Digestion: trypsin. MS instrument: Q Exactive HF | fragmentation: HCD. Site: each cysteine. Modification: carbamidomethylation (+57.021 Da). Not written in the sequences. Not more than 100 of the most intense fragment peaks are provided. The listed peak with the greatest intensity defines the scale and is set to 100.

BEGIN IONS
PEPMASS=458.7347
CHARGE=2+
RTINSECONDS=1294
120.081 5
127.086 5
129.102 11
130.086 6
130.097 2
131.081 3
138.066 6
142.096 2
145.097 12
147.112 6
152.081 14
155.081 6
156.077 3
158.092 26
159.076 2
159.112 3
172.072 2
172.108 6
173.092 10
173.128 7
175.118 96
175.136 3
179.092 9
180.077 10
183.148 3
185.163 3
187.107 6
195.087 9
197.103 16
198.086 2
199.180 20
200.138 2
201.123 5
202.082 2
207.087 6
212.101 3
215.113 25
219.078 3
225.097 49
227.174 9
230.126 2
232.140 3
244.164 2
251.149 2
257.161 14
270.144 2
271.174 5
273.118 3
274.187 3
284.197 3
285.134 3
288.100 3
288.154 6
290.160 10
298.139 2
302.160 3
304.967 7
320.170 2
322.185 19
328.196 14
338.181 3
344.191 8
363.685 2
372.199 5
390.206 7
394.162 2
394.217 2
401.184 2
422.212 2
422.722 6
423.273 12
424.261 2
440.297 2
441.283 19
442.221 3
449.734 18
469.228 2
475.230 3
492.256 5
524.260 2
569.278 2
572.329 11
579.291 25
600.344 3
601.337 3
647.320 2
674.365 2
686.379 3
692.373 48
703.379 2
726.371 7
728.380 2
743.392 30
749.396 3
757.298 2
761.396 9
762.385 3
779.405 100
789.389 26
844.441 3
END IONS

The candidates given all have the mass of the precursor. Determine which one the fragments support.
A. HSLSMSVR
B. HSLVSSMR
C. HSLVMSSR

A fits best. b and y ions matched to peaks: 9 for A, 7 for B and 7 for C.

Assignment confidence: firm, 99%
Fragment assignments: 175.118 -> y1, 274.187 -> y2, 492.256 -> y4, 579.291 -> y5, 692.373 -> y6, 779.405 -> y7, 390.206 -> y7++, 225.097 -> b2, 338.181 -> b3, 158.092 -> y1-NH3, 257.161 -> y2-NH3, 344.191 -> y3-NH3, 475.230 -> y4-NH3, 674.365 -> y6-H2O, 761.396 -> y7-H2O, 762.385 -> y7-NH3, 207.087 -> b2-H2O, 320.170 -> b3-H2O, 197.103 -> a2, 449.734 -> precursor-H2O++, 159.112 -> int(SV-CO), 173.128 -> int(SL-CO), 187.107 -> int(SV), 201.123 -> int(SL), 219.078 -> int(SM), 270.144 -> int(SLS-H2O), 288.154 -> int(SLS)